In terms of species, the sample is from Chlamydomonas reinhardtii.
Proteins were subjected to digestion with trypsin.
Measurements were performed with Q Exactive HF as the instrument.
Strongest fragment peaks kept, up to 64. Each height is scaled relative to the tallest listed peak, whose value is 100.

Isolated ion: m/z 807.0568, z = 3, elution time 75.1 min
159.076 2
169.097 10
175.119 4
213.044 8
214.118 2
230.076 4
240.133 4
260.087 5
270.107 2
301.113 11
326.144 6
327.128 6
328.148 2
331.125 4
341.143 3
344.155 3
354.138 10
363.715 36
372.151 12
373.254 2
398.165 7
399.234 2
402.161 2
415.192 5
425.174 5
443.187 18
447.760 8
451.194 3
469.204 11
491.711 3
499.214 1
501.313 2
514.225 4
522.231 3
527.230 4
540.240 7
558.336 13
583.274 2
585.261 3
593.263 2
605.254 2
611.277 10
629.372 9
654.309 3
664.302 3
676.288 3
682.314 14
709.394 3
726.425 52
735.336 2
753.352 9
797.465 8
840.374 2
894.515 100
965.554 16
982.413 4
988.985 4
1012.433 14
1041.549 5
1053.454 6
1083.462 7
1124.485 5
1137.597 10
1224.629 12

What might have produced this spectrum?
1. GGDAAAPAAGGDAAAASGDAPAPAGGAK(+70.04)R (0.90)

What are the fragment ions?
159.076 = int(AS), 169.097 = int(AP), 175.119 = y1, 214.118 = int(AAA), 230.076 = b3, 240.133 = int(AAP), 260.087 = int(SGD), 301.113 = b4, 331.125 = int(ASGD), 341.143 = int(GDAP), 344.155 = a5, 354.138 = b5-H2O, 363.715 = y7++, 372.151 = b5, 373.254 = y2, 399.234 = y8++, 415.192 = a6, 425.174 = b6-H2O, 443.187 = b6, 447.760 = y9++, 469.204 = int(PAAGGD), 501.313 = y4, 522.231 = b7-H2O, 540.240 = b7, 558.336 = y5, 593.263 = b8-H2O, 611.277 = b8, 629.372 = y6, 664.302 = b9-H2O, 682.314 = b9, 709.394 = y7-NH3, 726.425 = y7, 797.465 = y8, 894.515 = y9, 965.554 = y10, 982.413 = b13, 988.985 = y23++, 1053.454 = b14, 1124.485 = b15, 1137.597 = y12, 1224.629 = y13

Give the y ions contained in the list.
y1, y2, y4, y5, y6, y7, y8, y9, y10, y12, y13 and y23.